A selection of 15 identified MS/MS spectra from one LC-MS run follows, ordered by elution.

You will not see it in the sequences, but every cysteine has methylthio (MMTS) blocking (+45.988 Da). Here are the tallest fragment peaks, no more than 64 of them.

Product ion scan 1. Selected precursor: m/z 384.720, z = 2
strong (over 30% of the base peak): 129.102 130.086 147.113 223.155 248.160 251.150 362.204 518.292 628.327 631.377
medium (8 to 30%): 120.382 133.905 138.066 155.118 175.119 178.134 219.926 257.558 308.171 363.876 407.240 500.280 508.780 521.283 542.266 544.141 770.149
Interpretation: HLGVNTK (confidence 0.99)
Ions assigned:
129.102,y1-H2O
130.086,y1-NH3
147.113,y1
223.155,a2
248.160,y2
251.150,b2
308.171,b3
362.204,y3
407.240,b4
500.280,y5-H2O
518.292,y5
521.283,b5
631.377,y6

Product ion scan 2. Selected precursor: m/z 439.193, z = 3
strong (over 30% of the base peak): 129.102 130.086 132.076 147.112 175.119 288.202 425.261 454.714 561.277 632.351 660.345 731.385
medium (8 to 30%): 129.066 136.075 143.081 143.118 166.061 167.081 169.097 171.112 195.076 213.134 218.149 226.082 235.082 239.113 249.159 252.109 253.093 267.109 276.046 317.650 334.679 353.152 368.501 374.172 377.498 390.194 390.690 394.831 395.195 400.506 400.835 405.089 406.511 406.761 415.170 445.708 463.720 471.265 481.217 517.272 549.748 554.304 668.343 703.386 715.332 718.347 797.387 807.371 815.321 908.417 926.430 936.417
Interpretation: NQM(+15.99)EENEHLR (confidence 0.99)
Ions assigned:
175.119,y1
213.134,y3++
226.082,b2-NH3
288.202,y2
334.679,y5++
390.194,y6-H2O++
390.690,y6-NH3++
425.261,y3
454.714,y7-H2O++
463.720,y7++
554.304,y4
668.343,y5
797.387,y6
908.417,y7-H2O
926.430,y7

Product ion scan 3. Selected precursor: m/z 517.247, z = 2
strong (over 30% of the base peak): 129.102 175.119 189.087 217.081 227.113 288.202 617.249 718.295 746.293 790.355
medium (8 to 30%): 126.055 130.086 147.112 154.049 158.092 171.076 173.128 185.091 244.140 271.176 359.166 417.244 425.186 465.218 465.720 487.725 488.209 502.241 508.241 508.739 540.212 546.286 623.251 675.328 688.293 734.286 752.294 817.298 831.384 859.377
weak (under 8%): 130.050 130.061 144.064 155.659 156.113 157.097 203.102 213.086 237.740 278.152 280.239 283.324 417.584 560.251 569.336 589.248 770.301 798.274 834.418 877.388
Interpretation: SRDEEELR (confidence 0.99)
Ions assigned:
158.092,y1-NH3
175.119,y1
227.113,b2-NH3
244.140,b2
271.176,y2-NH3
288.202,y2
359.166,b3
417.244,y3
465.218,y7-NH3++
465.720,y7-NH3++ M+1
488.209,b4
508.241,precursor-H2O++
508.739,precursor-NH3++
546.286,y4
617.249,b5
675.328,y5
718.295,a6
746.293,b6
790.355,y6
831.384,a7
859.377,b7

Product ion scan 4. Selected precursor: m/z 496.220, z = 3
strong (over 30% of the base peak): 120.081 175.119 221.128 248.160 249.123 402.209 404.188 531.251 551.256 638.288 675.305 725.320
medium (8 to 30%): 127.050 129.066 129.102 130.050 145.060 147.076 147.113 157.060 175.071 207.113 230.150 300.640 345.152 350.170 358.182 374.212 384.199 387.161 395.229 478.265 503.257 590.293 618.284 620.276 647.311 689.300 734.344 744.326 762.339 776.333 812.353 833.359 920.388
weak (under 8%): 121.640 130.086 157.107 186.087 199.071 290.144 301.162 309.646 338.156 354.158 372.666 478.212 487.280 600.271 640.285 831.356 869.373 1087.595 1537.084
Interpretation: RGSTESGSSSFNDR (confidence 0.99)
Ions assigned:
120.081,immonium F
127.050,internal GS-H2O
145.060,internal GS
147.076,internal SS-CO
157.060,internal SS-H2O
157.107,y1-H2O
175.071,internal SS
175.119,y1
290.144,y2
300.640,b6-H2O++
301.162,b3
309.646,b6++
338.156,b7++
354.158,y6-H2O++
372.666,b8-H2O++
374.212,a4
384.199,b4-H2O
387.161,y3-NH3
402.209,b4
404.188,y3
503.257,a5
531.251,b5
551.256,y4
600.271,b6-H2O
618.284,b6
620.276,y5-H2O
638.288,y5
647.311,a7
675.305,b7
725.320,y6
734.344,a8
744.326,b8-H2O
762.339,b8
812.353,y7
831.356,b9-H2O
869.373,y8

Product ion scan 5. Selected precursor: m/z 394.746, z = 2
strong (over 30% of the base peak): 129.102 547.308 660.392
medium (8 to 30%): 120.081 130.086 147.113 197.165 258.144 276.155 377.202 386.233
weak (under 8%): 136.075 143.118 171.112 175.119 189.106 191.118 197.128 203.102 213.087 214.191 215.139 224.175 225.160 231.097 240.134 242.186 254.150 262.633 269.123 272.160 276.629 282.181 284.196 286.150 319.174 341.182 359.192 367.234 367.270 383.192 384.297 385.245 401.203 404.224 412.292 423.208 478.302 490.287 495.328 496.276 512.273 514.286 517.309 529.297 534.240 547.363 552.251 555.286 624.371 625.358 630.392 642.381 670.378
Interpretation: KLGLTEK (confidence 0.99)
Ions assigned:
129.102,y1-H2O
130.086,y1-NH3
143.118,internal LG-CO
147.113,y1
171.112,internal LG
197.128,internal LT-H2O
203.102,internal TE-CO
213.087,internal TE-H2O
214.191,a2
215.139,internal LT
224.175,b2-H2O
225.160,b2-NH3
231.097,internal TE
242.186,b2
254.150,internal GLT-H2O
258.144,y2-H2O
272.160,internal GLT
276.155,y2
282.181,b3-NH3
284.196,internal LGL
359.192,y3-H2O
377.202,y3
384.297,a4
385.245,internal LGLT
386.233,precursor-NH3++
401.203,internal GLTE
412.292,b4
490.287,y4
495.328,b5-H2O
529.297,y5-H2O
547.308,y5
624.371,b6-H2O
625.358,b6-NH3
642.381,b6
660.392,y6

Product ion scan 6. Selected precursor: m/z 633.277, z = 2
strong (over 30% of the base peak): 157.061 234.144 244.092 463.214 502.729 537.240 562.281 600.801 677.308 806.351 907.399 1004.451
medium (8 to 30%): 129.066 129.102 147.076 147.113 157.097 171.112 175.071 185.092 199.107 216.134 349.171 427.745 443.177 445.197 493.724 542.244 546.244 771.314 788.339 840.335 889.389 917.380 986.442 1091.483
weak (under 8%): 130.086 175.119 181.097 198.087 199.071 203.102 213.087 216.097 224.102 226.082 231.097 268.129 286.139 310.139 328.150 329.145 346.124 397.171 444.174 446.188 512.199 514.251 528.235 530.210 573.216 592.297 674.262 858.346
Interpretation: SSSPTEDVNDSK (confidence 0.99)
Ions assigned:
129.102,y1-H2O
130.086,y1-NH3
147.076,a2
147.113,y1
157.061,b2-H2O
157.097,internal SP-CO
171.112,internal PT-CO
175.071,b2
181.097,internal PT-H2O
185.092,internal SP
199.107,internal PT
203.102,internal TE-CO
213.087,internal TE-H2O
216.134,y2-H2O
231.097,internal TE
234.144,y2
244.092,b3-H2O
268.129,internal SPT-H2O
286.139,internal SPT
310.139,internal PTE-H2O
328.150,internal PTE
329.145,internal DVN
346.124,internal TED
349.171,y3
443.177,internal PTED
444.174,internal DVND
446.188,y4-NH3
463.214,y4
493.724,y9-H2O++
502.729,y9++
537.240,y10-H2O++
542.244,internal PTEDV
546.244,y10++
562.281,y5
677.308,y6
788.339,y7-H2O
806.351,y7
889.389,y8-H2O
907.399,y8
917.380,b9
986.442,y9-H2O
1004.451,y9
1091.483,y10

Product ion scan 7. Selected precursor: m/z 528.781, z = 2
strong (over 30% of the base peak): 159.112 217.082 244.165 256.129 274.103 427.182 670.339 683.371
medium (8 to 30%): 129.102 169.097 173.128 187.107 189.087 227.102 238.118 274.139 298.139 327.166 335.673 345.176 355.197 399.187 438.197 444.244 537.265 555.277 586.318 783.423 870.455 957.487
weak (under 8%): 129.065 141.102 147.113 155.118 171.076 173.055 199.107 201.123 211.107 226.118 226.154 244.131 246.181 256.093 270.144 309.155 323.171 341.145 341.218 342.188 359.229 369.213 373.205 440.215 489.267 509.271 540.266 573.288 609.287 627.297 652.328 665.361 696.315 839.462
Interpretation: VSSLPEAEPK (confidence 0.99)
Ions assigned:
129.102,y1-H2O
147.113,y1
159.112,a2
169.097,b2-H2O
173.128,internal SL-CO
187.107,b2
199.107,internal PE-CO
201.123,internal SL
226.154,y2-H2O
227.102,internal PE
244.165,y2
256.129,b3-H2O
274.139,b3
298.139,internal PEA
335.673,y6++
355.197,y3-H2O
369.213,b4-H2O
373.205,y3
427.182,internal PEAE
444.244,y4
555.277,y5-H2O
573.288,y5
652.328,y6-H2O
670.339,y6
783.423,y7
870.455,y8
957.487,y9

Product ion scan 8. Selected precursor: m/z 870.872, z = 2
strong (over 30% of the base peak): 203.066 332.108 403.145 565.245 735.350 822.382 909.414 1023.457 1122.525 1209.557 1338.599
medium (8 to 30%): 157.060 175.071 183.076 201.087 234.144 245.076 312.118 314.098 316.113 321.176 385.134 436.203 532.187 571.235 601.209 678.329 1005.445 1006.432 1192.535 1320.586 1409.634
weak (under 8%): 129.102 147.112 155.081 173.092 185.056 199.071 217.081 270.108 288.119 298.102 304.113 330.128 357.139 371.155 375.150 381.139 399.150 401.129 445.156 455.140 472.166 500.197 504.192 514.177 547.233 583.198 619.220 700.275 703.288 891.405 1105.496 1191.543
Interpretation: SDEAESVNSSGIEDSSK (confidence 0.99)
Ions assigned:
129.102,y1-H2O
147.112,y1
173.092,internal EA-CO
175.071,a2
183.076,internal EA-H2O
185.056,b2-H2O
199.071,internal ES-H2O
201.087,internal EA
203.066,b2
217.081,internal ES
234.144,y2
245.076,internal DE
270.108,internal AES-H2O
288.119,internal AES
298.102,internal DEA-H2O
304.113,a3
312.118,internal EAE-H2O
314.098,b3-H2O
316.113,internal DEA
321.176,y3
330.128,internal EAE
332.108,b3
375.150,a4
385.134,b4-H2O
403.145,b4
436.203,y4
445.156,internal DEAE
504.192,a5
514.177,b5-H2O
532.187,b5
547.233,y5-H2O
565.245,y5
601.209,b6-H2O
619.220,b6
678.329,y6
700.275,b7-H2O
735.350,y7
822.382,y8
891.405,y9-H2O
909.414,y9
1005.445,y10-H2O
1006.432,y10-NH3
1023.457,y10
1105.496,y11-NH3
1122.525,y11
1191.543,y12-H2O
1192.535,y12-NH3
1209.557,y12
1320.586,y13-H2O
1338.599,y13
1409.634,y14

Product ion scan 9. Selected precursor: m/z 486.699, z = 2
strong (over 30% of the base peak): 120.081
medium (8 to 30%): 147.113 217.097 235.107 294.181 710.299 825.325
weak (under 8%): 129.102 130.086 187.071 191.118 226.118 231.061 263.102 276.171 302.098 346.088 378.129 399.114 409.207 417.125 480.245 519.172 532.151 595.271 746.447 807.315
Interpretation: FDDDADFK (confidence 0.99)
Ions assigned:
120.081,immonium F
129.102,y1-H2O
130.086,y1-NH3
147.113,y1
187.071,internal DA
231.061,internal DD
235.107,a2
263.102,b2
276.171,y2-H2O
294.181,y2
302.098,internal DDA
346.088,internal DDD
378.129,b3
409.207,y3
417.125,internal DDDA
480.245,y4
595.271,y5
710.299,y6
807.315,y7-H2O
825.325,y7

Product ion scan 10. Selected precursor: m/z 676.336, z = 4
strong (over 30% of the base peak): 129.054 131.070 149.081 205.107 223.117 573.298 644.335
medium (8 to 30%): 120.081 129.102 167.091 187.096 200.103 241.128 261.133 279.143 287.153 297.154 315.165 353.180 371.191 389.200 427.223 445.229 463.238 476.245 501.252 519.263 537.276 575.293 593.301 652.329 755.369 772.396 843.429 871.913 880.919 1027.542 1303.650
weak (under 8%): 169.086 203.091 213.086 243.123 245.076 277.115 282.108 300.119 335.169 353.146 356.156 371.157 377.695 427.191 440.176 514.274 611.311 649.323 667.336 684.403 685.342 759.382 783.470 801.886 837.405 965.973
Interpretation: KKPTSAAVDEFEPDSASVAQAPSGNAK (confidence 0.99)
Ions assigned:
120.081,immonium F
129.102,b2++
282.108,internal PDS-H2O
287.153,y6++
297.154,internal QAP
300.119,internal PDS
315.165,y3-NH3
356.156,internal PSGN
371.157,internal PDSA
377.695,y8-H2O++
427.191,internal PSGNA
463.238,y10-NH3++
476.245,y5
514.274,b10++
573.298,y6
644.335,y7
652.329,b12++
684.403,b7
755.369,y8-NH3
772.396,y8
783.470,b8
801.886,b15++
837.405,b16++
843.429,y9
871.913,b17-H2O++
880.919,b17++
965.973,b19++
1027.542,b10
1303.650,b12

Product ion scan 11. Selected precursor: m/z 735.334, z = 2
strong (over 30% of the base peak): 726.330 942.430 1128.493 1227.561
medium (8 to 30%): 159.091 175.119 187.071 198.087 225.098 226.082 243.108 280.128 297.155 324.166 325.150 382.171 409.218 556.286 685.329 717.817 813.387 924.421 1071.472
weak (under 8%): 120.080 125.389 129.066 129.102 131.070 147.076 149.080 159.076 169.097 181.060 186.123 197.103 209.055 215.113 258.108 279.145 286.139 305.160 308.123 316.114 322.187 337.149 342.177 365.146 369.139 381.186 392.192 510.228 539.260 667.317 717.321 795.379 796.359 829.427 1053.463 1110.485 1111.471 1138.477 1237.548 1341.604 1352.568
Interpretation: QNVGEEQEFSFR (confidence 0.99)
Ions assigned:
120.080,immonium F
159.076,internal GE-CO
175.119,y1
187.071,internal GE
215.113,a2
225.098,b2-H2O
226.082,b2-NH3
243.108,b2
258.108,internal EQ
286.139,internal VGE
305.160,y2-NH3
316.114,internal GEE
322.187,y2
324.166,b3-H2O
325.150,b3-NH3
342.177,b3
381.186,b4-H2O
382.171,b4-NH3
392.192,y3-NH3
409.218,y3
510.228,b5-H2O
539.260,y4-NH3
556.286,y4
667.317,y5-H2O
685.329,y5
726.330,precursor-H2O++
795.379,y6-H2O
796.359,y6-NH3
813.387,y6
924.421,y7-H2O
942.430,y7
1053.463,y8-H2O
1071.472,y8
1110.485,y9-H2O
1111.471,y9-NH3
1128.493,y9
1227.561,y10
1341.604,y11

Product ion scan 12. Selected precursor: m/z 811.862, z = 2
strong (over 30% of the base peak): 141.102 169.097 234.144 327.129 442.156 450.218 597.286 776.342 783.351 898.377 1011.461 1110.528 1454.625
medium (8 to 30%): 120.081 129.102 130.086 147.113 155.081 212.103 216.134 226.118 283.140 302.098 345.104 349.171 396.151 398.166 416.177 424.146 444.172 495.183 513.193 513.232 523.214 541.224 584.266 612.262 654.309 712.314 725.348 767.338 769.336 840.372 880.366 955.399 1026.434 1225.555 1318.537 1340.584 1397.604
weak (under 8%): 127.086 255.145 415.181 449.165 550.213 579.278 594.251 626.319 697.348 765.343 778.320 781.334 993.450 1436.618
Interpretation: APGGDDVIDADFTDSK (confidence 0.99)
Ions assigned:
120.081,immonium F
127.086,internal PG-CO
129.102,y1-H2O
130.086,y1-NH3
141.102,a2
147.113,y1
155.081,internal PG
169.097,b2
212.103,internal PGG
216.134,y2-H2O
226.118,b3
234.144,y2
255.145,a4
283.140,b4
302.098,internal DAD
327.129,internal PGGD
345.104,internal GGDD
349.171,y3
398.166,b5
415.181,internal IDAD
442.156,internal PGGDD
449.165,internal DADF
450.218,y4
495.183,b6-H2O
513.193,b6
541.224,internal PGGDDV
579.278,y5-H2O
584.266,a7
594.251,b7-H2O
597.286,y5
612.262,b7
697.348,a8
712.314,y6
725.348,b8
765.343,y7-H2O
767.338,y15-H2O++
776.342,y15++
783.351,y7
840.372,b9
880.366,y8-H2O
898.377,y8
993.450,y9-H2O
1011.461,y9
1026.434,b11
1110.528,y10
1225.555,y11
1340.584,y12
1397.604,y13
1436.618,y14-H2O
1454.625,y14

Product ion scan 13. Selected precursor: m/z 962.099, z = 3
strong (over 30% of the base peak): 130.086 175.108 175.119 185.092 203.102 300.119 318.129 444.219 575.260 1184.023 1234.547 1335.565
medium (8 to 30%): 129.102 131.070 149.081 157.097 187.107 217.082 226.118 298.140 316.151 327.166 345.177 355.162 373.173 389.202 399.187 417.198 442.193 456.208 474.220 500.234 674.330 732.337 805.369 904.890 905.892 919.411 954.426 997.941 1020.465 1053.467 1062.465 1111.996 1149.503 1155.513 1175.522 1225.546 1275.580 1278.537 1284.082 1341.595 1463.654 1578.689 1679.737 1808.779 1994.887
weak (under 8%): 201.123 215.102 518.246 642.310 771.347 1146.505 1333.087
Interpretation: TTDVTGSVESVETDKGEETNMVMPGDR (confidence 0.99)
Ions assigned:
175.108,a2
175.119,y1
185.092,b2-H2O
187.107,internal SV
201.123,internal VT
203.102,b2
215.102,internal DV
217.082,internal TD
298.140,internal TDV-H2O
300.119,b3-H2O
316.151,internal TDV
318.129,b3
327.166,internal TDK-H2O
345.177,internal TDK
373.173,internal DVTG
389.202,a4
399.187,b4-H2O
417.198,b4
444.219,y4
474.220,internal ETDK
500.234,b5-H2O
518.246,b5
575.260,b6
674.330,y6
732.337,y13++
805.369,y7
904.890,y16++
919.411,y8
954.426,y17++
997.941,y18++
1020.465,y9
1053.467,y19-H2O++
1062.465,y19++
1111.996,y20++
1146.505,b22-H2O++
1149.503,y10
1155.513,b22++
1175.522,y22-NH3++
1184.023,y22++
1225.546,y23-H2O++
1234.547,y23++
1275.580,y24-NH3++
1278.537,y11
1284.082,y24++
1333.087,y25-NH3++
1335.565,y12
1341.595,y25++
1463.654,y13
1578.689,y14
1679.737,y15
1808.779,y16
1994.887,y18

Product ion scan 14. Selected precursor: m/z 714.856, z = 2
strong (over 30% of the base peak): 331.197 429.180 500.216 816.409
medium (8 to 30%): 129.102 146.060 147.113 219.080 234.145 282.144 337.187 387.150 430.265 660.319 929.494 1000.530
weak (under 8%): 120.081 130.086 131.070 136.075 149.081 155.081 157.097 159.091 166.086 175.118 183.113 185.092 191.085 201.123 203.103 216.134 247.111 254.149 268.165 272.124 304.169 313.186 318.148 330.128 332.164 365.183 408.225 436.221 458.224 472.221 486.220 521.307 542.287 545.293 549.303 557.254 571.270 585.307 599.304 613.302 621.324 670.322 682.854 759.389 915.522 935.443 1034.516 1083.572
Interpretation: (-17.03)-QAVM(+15.99)AIGVDDVPSK (confidence 0.99)
Ions assigned:
129.102,y1-H2O
130.086,y1-NH3
147.113,y1
155.081,a2
157.097,internal GV
185.092,internal PS
191.085,internal M(+15.99)A-CO
216.134,y2-H2O
219.080,internal M(+15.99)A
234.145,y2
247.111,internal VM(+15.99)
254.149,a3
272.124,internal GVD
282.144,b3
313.186,y3-H2O
318.148,internal AVM(+15.99)
330.128,internal VDD
331.197,y3
332.164,internal M(+15.99)AI
365.183,b4-CH4SO
387.150,internal GVDD
429.180,b4
430.265,y4
436.221,b5-CH4SO
472.221,a5
500.216,b5
545.293,y5
549.303,b6-CH4SO
585.307,a6
613.302,b6
660.319,y6
670.322,b7
682.854,precursor-CH4SO++
759.389,y7
816.409,y8
929.494,y9
935.443,b10-CH4SO
1000.530,y10
1034.516,b11-CH4SO
1083.572,y11-CH4SO

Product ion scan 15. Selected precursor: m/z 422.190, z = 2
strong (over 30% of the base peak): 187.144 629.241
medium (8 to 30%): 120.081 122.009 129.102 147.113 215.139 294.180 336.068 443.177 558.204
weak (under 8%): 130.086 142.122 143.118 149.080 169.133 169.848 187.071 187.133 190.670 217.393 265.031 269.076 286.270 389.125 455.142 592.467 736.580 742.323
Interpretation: TLADCFK (confidence 0.99)
Ions assigned:
120.081,immonium F
129.102,y1-H2O
130.086,y1-NH3
147.113,y1
187.071,internal AD
187.144,a2
215.139,b2
265.031,internal DC
294.180,y2
336.068,internal ADC
443.177,y3
558.204,y4
629.241,y5
742.323,y6

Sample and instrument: Organism: Marchantia polymorpha. Digestion: trypsin. Mass spectrometer Orbitrap Exploris 480, fragmentation HCD.